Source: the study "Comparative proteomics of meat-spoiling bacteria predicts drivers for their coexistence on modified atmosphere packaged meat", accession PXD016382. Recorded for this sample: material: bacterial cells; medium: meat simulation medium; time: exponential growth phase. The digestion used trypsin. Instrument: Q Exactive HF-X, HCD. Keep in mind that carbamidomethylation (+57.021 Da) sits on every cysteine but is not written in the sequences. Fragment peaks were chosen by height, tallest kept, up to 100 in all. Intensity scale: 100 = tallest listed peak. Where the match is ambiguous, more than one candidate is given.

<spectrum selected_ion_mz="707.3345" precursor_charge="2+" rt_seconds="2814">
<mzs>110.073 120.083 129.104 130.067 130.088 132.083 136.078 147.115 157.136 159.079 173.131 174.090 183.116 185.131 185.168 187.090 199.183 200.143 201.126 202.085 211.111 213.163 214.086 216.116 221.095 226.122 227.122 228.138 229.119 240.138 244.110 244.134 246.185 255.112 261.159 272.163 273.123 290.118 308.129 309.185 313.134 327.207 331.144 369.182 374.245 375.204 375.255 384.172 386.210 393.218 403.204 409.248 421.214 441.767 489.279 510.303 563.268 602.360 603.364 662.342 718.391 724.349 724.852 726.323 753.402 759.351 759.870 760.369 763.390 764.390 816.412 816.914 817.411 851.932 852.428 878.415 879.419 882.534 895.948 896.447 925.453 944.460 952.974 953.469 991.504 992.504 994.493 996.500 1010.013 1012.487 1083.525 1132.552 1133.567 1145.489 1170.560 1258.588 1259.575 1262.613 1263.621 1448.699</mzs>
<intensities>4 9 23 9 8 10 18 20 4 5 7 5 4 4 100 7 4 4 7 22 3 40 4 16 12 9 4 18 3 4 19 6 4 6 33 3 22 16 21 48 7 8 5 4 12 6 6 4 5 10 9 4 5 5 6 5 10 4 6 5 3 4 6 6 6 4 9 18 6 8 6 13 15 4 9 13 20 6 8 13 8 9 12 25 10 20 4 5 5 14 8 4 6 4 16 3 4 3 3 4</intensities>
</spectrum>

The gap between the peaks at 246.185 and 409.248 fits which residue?
A residue mass of 163.063, that of tyrosine (Y), matches the observed gap of 163.063.

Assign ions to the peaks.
{"147.115": "y1", "246.185": "y2", "409.248": "y3", "510.303": "y4", "753.402": "y6", "925.453": "y8", "1012.487": "y9", "1083.525": "y10", "1170.560": "y11", "244.110": "b2", "331.144": "b3", "129.104": "y1-H2O", "130.088": "y1-NH3", "313.134": "b3-H2O", "384.172": "b4-H2O", "216.116": "a2", "136.078": "imm. Y"}

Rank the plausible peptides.
GWSASGDGWTYVK
Probability: 99%
Probably mixed in: YGSIIDTVGNNMK [z=2] - b2 221.095, b3 308.129, b4 421.214, y5 563.268, y6 662.342, y7 763.390, y8 878.415, y9 991.504